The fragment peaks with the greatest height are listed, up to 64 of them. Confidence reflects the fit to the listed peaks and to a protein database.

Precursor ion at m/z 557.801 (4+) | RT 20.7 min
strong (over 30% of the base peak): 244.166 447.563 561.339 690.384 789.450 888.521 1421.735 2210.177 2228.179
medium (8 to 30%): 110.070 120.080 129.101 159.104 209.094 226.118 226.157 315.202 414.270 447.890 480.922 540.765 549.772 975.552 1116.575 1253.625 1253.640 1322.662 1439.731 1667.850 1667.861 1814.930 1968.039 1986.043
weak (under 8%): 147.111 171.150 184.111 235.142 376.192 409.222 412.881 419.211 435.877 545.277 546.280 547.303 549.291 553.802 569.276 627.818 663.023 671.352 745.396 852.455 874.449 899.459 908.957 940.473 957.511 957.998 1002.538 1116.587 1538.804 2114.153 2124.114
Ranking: {"NKFDRVELNHSVVEFVAPK": "99%"}
PTMs: none | Monoisotopic mass: 2227.1750 Da | Intensity explained: 74% | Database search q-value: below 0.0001 | Precursor neutral mass: 2227.175 Da
Peak identities: [(147.111, "y1+"), (244.166, "y2+"), (315.202, "y3+"), (414.270, "y4+"), (561.339, "y5+"), (690.384, "y6+"), (789.450, "y7+"), (888.521, "y8+"), (975.552, "y9+"), (1986.043, "y17+"), (2114.153, "y18+"), (1002.538, "b8+"), (1116.575, "b9+"), (1253.640, "b10+"), (447.563, "b11+++"), (1439.731, "b12+"), (1538.804, "b13+"), (1667.850, "b14+"), (1814.930, "b15+"), (957.511, "b16++"), (129.101, "y1-H2O+"), (226.157, "y2-H2O+"), (1968.039, "y17-H2O+"), (226.118, "b2-NH3+"), (1322.662, "b11-H2O+"), (1421.735, "b12-H2O+"), (899.459, "b15-NH3++"), (2228.179, "parent+"), (547.303, "int(KFDR)"), (110.070, "H immonium"), (120.080, "F immonium")]

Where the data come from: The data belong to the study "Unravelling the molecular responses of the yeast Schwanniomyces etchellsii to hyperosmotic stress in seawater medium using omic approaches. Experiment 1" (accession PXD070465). Proteolysis: trypsin. Run on TripleTOF 6600+.